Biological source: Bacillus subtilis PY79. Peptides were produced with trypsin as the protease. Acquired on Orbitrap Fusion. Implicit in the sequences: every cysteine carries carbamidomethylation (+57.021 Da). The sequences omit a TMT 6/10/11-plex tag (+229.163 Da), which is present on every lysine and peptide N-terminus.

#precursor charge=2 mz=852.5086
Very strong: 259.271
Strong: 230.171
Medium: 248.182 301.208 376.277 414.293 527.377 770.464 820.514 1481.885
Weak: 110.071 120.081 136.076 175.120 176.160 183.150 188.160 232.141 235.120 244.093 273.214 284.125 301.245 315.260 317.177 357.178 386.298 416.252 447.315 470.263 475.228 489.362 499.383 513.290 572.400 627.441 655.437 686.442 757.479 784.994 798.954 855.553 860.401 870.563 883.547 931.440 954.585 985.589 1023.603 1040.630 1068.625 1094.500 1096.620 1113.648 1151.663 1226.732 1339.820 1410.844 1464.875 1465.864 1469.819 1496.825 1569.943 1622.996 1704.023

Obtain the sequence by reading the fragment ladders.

A neutral mass of 1703.003 Da follows from the precursor at m/z 852.5086 with charge 2+.

b series from the N-terminal end, starting value H+ (1.007):
b1 301.208: +300.201 = A with the terminal +229.16
b2 414.293: +113.085 = L/I
b3 527.377: +113.084 = L/I
b4 655.437: +128.060 = Q
b5 770.464: +115.027 = D
b6 883.547: +113.083 = L/I
b7 954.585: +71.038 = A
b8 1068.625: +114.040 = N
From the end of the b ladder to the whole peptide (MH+, less water): 617.37 = an unresolved gap

So far the sequence reads ALLQDLAN[gap 617.37], with masses in place of the unread parts. Any L could be I.

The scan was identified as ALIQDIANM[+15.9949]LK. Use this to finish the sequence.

617.37 = M[+15.9949]LK[+229.1629] (calculated 617.377)
Its calculated mass is 1703.006 Da, and the precursor gives 1703.003.

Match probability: 99%
Fragment matches: [(230.171, "whole tag"), (273.214, "a1+"), (301.208, "b1+"), (357.178, "IQD internal"), (376.277, "y1+"), (386.298, "a2+"), (414.293, "b2+"), (470.263, "LIQD internal"), (489.362, "y2+"), (499.383, "a3+"), (527.377, "b3+"), (572.400, "y3-CH4SO+"), (627.441, "a4+"), (655.437, "b4+"), (686.442, "y4-CH4SO+"), (757.479, "y5-CH4SO+"), (770.464, "b5+"), (820.514, "parent-CH4SO++"), (855.553, "a6+"), (870.563, "y6-CH4SO+"), (883.547, "b6+"), (954.585, "b7+"), (985.589, "y7-CH4SO+"), (1040.630, "a8+"), (1068.625, "b8+"), (1113.648, "y8-CH4SO+"), (1151.663, "b9-CH4SO+"), (1226.732, "y9-CH4SO+"), (1339.820, "y10-CH4SO+"), (1704.023, "parent+")]